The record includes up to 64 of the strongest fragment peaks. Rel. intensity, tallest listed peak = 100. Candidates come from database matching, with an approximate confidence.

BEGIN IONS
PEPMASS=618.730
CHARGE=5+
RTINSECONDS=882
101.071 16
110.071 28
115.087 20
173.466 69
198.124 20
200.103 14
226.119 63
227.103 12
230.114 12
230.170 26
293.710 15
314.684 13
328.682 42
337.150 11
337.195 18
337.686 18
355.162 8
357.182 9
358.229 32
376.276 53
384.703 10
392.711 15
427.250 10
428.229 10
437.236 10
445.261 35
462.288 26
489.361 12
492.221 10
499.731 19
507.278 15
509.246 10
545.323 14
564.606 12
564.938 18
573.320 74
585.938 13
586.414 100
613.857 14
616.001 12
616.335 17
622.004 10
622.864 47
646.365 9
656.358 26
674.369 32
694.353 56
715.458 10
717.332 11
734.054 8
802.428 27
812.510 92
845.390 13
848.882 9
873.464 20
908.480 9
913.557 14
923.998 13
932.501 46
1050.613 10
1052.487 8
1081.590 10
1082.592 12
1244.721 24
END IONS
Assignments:
376.28  y1 +K[TMT6plex]
489.36  y2 +I
586.41  y3 +P
293.71  y3(2+)
715.46  y4 +E
812.51  y5 +P
913.56  y6 +T
1050.61  y7 +H
1244.72  y9 +PP
622.86  y9(2+)
932.50  y14(2+)
622.00  y14(3+)
358.23  b1 +[TMT6plex]-Q
445.26  b2 +S
573.32  b3 +Q
674.37  b4 +T
802.43  b5 +Q
873.46  b6 +A
613.86  y9-18(2+)
427.25  b2-18
656.36  b4-18
545.32  a3
198.12  int. QP-28
200.10  int. QA
226.12  int. QP
227.10  int. PE
230.11  int. QT
337.15  int. PQE-18
355.16  int. PQE
492.22  int. PQEH
717.33  int. PQPQEH
101.07  imm Q
110.07  imm H
230.17  tag ion
Interpretation: [TMT6plex]-QSQTQAQPQPQEHQPPHTPEPIK[TMT6plex] - 0.99
Mods: a TMT 6/10/11-plex tag on the N-terminus and a TMT 6/10/11-plex tag on K23; Formula: C129[13C]8H215N37[15N]2O42; Intensity explained: 64%; Cleavages seen: 15 of 22; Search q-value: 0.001; Order taken from the database: Q7-Q9, P10-Q14

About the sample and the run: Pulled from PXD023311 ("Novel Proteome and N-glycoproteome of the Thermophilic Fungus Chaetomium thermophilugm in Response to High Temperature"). The sample originates from Thermochaetoides thermophila. Sample conditions: strain: CGMCC 3.17990; material: mycelium; medium: CCM medium; time: 3 days growth; temperature: 30, 50 and 55 °C mixed in one TMT set; fraction: 4. The enzyme used for digestion was trypsin. The instrument was Q Exactive Plus, and the fragmentation method was HCD.